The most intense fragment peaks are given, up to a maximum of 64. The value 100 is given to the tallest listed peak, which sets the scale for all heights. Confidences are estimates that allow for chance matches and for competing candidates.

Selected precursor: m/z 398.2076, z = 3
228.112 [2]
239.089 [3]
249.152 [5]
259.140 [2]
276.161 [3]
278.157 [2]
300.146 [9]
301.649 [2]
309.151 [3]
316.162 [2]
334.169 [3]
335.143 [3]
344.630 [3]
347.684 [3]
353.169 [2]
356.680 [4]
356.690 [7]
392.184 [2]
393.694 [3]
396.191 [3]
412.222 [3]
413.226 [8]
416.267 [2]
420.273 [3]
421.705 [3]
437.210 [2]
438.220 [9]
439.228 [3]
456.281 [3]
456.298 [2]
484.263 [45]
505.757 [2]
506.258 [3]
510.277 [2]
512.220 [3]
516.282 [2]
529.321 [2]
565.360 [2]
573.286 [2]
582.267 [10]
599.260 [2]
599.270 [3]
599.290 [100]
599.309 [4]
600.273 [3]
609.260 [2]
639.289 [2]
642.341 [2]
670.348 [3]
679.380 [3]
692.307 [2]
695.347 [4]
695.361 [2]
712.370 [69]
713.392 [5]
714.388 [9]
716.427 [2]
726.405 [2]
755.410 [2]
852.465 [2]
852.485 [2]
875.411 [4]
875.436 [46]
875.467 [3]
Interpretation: FGIYIDAHTR, 0.99
Mods: none
Elemental formula: C55H81N15O15
Mass error: -2.2 ppm
Share of listed intensity explained: 69%
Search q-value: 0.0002
Taxon: Candidatus Lokiarchaeum
Order taken from the database: F1-I3, H8-R10
Annotated peaks: 259.140 y2-NH3+, 300.146 y5++, 347.684 y6-H2O++, 356.690 y6++, 392.184 internal YID, 413.226 y3+, 438.220 y7++, 484.263 y4+, 582.267 y5-NH3+, 599.290 y5+, 695.347 y6-NH3+, 712.370 y6+, 875.436 y7+

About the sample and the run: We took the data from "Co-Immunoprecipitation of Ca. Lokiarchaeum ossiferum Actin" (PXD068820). Organism: Candidatus Lokiarchaeum ossiferum. Experimental condition: material: formaldehyde-crosslinked cell lysate; treatment: IgG beads (control); extract: immunoprecipitation, on-bead digest. enzyme=trypsin. The instrument was timsTOF HT.